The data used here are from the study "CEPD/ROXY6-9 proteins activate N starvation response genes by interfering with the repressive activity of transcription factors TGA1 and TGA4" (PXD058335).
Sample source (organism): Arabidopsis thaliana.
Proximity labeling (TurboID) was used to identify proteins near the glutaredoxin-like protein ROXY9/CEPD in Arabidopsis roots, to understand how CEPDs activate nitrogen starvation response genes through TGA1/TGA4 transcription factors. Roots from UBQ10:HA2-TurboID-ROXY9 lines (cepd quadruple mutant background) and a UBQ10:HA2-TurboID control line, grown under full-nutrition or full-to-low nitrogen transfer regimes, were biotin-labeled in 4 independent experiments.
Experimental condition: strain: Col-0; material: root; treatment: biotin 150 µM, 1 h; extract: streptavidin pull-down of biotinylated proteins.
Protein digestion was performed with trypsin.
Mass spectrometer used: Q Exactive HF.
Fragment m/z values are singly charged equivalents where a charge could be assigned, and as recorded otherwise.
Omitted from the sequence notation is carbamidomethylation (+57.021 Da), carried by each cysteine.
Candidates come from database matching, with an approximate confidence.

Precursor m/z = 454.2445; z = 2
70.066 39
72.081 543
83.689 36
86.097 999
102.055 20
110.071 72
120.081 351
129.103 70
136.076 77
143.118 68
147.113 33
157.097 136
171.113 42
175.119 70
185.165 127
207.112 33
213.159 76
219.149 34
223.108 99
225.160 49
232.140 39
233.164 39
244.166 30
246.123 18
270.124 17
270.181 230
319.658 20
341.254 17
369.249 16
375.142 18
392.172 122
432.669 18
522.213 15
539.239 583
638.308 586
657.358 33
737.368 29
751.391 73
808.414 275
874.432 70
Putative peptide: VGIVFCGR
How sure: 99%
Mods: only the fixed ones | Theoretical neutral mass: 906.4746 Da | Precursor mass error: -0.1 ppm | Matched intensity: 86% | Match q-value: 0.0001 | Neutral mass: 906.474 Da | Residues the ladder does not order: none
Fragment ions: 72.081 -> imm V, 86.097 -> imm L/I, 120.081 -> imm F, 129.103 -> a2, 143.118 -> int. GI-CO, 157.097 -> b2, 171.113 -> int. GI, 175.119 -> y1, 185.165 -> int. IV-CO, 213.159 -> int. IV, 232.140 -> y2, 270.124 -> y4 2+, 270.181 -> b3, 319.658 -> y5 2+, 341.254 -> a4, 369.249 -> b4, 375.142 -> y3-NH3, 392.172 -> y3, 522.213 -> y4-NH3, 539.239 -> y4, 638.308 -> y5, 751.391 -> y6, 808.414 -> y7